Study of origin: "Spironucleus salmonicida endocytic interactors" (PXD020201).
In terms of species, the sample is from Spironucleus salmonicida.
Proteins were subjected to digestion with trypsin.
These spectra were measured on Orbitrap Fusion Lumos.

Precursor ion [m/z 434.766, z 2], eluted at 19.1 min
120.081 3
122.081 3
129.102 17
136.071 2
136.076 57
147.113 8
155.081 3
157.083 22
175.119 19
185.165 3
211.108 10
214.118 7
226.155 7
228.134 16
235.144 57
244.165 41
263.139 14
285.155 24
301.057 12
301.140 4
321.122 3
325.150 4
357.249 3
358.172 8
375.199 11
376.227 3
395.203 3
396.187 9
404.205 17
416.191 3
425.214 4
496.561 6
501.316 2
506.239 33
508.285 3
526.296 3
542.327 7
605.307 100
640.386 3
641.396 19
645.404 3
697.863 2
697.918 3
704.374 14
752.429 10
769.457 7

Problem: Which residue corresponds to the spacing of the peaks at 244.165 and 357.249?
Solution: gap=113.084; residue=leucine or isoleucine (L/I); residue mass=113.084

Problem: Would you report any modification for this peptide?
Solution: Nope.

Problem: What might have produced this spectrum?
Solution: VQVNAIPK (prob. 99%)

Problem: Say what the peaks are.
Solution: 244.165: y2 | 641.396: y6 | 129.102: y1-18 | 228.134: b2 | 752.429: y7-17 | 211.108: b2-17 | 147.113: y1 | 226.155: y2-18 | 542.327: y5 | 769.457: y7 | 357.249: y3

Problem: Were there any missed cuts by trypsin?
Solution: Count: 0.

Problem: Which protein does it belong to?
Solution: RNA helicase (SS50377_11141, V6LXU2), residues 985 to 992.

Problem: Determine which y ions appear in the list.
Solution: y1, y2, y3, y5, y6 and y7.